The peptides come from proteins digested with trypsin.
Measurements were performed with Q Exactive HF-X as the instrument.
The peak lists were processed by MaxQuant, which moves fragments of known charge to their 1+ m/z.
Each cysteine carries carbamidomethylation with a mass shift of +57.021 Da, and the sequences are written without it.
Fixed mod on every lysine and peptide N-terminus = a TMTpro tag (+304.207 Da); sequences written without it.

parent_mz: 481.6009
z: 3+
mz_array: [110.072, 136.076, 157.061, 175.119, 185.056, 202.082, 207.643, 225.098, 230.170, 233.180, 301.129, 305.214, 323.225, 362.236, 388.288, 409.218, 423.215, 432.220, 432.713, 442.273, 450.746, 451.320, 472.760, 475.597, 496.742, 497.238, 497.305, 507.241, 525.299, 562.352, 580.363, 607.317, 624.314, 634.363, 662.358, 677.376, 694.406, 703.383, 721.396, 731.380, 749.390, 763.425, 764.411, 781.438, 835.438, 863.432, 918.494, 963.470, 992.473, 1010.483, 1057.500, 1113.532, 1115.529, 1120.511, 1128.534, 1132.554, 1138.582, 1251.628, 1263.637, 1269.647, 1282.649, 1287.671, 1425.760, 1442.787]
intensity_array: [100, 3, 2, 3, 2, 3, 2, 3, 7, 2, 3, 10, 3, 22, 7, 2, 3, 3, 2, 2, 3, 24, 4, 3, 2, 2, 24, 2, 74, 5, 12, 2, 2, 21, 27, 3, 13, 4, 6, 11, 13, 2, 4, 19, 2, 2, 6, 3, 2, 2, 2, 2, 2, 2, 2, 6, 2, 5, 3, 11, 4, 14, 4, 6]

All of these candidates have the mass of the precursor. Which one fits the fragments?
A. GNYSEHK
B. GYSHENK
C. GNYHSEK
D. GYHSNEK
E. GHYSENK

Option D. Number of matched b and y ions: 4 for A, 8 for B, 7 for C, 13 for D and 9 for E.

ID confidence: high, 99%
What each peak is: 110.072 = H immonium; 525.299 = b(2); 662.358 = b(3); 451.320 = y(1); 497.305 = a(2); 362.236 = b(1); 634.363 = a(3); 781.438 = y(4); 694.406 = y(3); 749.390 = b(4); 580.363 = y(2); 731.380 = b(4)-H2O; 305.214 = whole tag; 721.396 = a(4); 918.494 = y(5); 1442.787 = parent; 562.352 = y(2)-H2O; 764.411 = y(4)-NH3; 136.076 = Y immonium; 475.597 = parent-H2O+++; 202.082 = int SN; 450.746 = y(5)-H2O++; 225.098 = int HS; 301.129 = int YH; 423.215 = b(5)-H2O++; 677.376 = y(3)-NH3; 432.220 = b(5)++; 763.425 = y(4)-H2O; 496.742 = b(6)++; 992.473 = b(6); 497.238 = b(6)++ isotope; 835.438 = a(5); 863.432 = b(5)